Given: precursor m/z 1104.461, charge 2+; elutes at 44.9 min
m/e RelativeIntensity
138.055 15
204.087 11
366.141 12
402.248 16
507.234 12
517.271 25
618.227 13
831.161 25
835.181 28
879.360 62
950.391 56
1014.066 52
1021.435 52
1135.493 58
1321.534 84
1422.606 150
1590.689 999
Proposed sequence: TENDSAPATGENAASC(cam)DDVQR (high, 90%)
Formula: C84H134N28O40S; Explained intensity: 91%; Cleavages seen: 9 of 20; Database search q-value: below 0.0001; Protein match: Uncharacterized protein (BN1205_007050, B6KTZ2); Protein's organism: Toxoplasma gondii
Annotated peaks:
m/z 402.248: y3
m/z 517.271: y4
m/z 879.360: y7
m/z 950.391: y8
m/z 1021.435: y9
m/z 1135.493: y10
m/z 1321.534: y12
m/z 1422.606: y13
m/z 1590.689: y15
m/z 618.227: b6

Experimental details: Species in the dataset: Homo sapiens and Toxoplasma gondii RH. Experimental condition: strain: RH AP2XII-1 mAID / AP2XI-2 mAID; material: infected human foreskin fibroblast cells; genotype: AP2XII-1 and AP2XI-2 conditional double knockdown (auxin-inducible degron); treatment: indole-3-acetic acid (AP2 depletion); time: 48 h; medium: DMEM with 10% fetal bovine serum. The enzyme used for digestion was trypsin. The mass spectrometer used for acquisition was Q Exactive HF.